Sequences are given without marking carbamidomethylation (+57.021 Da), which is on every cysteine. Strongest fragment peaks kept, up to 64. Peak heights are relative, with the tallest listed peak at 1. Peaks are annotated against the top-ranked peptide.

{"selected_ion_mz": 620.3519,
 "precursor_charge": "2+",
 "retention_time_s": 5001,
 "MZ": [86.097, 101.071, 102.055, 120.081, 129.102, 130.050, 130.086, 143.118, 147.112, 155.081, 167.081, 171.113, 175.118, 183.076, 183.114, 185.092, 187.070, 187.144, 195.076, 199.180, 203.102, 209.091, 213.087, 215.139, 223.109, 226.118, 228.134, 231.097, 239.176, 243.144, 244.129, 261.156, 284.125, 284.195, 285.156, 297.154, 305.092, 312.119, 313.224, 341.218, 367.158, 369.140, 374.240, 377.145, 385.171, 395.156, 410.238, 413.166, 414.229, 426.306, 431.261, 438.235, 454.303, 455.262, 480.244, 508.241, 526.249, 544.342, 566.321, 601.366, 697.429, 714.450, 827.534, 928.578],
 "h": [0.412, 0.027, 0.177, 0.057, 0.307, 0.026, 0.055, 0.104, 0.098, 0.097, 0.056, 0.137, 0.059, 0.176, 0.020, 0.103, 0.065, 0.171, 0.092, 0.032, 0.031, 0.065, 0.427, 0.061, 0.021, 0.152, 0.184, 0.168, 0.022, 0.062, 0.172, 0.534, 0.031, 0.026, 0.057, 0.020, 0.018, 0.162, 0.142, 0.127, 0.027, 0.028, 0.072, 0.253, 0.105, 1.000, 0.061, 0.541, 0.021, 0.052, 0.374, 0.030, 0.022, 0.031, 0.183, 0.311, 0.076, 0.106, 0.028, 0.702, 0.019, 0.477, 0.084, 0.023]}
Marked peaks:
86.097  imm. L/I
101.071  imm. Q
102.055  imm. E
129.102  y1-H2O
130.086  y1-NH3
143.118  internal-IG-CO
147.112  y1
155.081  a2
171.113  internal-IG
183.076  b2
187.144  internal-TL-CO
203.102  internal-ET-CO
213.087  internal-ET-H2O
215.139  internal-TL
228.134  internal-LN
231.097  internal-ET
243.144  y2-H2O
244.129  y2-NH3
261.156  y2
284.125  a3
284.195  internal-LIG
285.156  internal-GLN
312.119  b3
341.218  internal-IGLG
374.240  y3
385.171  a4
395.156  b4-H2O
413.166  b4
431.261  y4
508.241  b5-H2O
526.249  b5
544.342  y5
601.366  y6
697.429  y7-NH3
714.450  y7
827.534  y8
928.578  y9
Candidates, best first:
1. (-17.03)-QAETLIGLGLNK	secure, 99%
Mods: cyclisation to pyroglutamate on the N-terminus; Elemental formula: C55H94N14O18; Mass error: +1.8 ppm; Intensity explained: 82%; Source protein: Large ribosomal subunit protein uL30 (rpmD, N0BCD3); Residues: 22-33; Precursor neutral mass: 1238.689 Da; Residues the ladder does not order: Q1-A2

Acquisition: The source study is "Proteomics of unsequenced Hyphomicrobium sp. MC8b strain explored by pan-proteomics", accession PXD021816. The sample under study is from Hyphomicrobium sp. MC8b. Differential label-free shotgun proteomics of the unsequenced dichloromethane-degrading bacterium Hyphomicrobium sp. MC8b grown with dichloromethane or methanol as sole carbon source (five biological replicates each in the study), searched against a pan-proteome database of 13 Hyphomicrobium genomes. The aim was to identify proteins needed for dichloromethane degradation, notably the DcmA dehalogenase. Sample conditions: strain: MC8b; material: cells; medium: mineral minimal medium; time: exponential phase; genome: PRJEB40967. Digestion was done with trypsin. Mass spectrometer used: Q Exactive HF.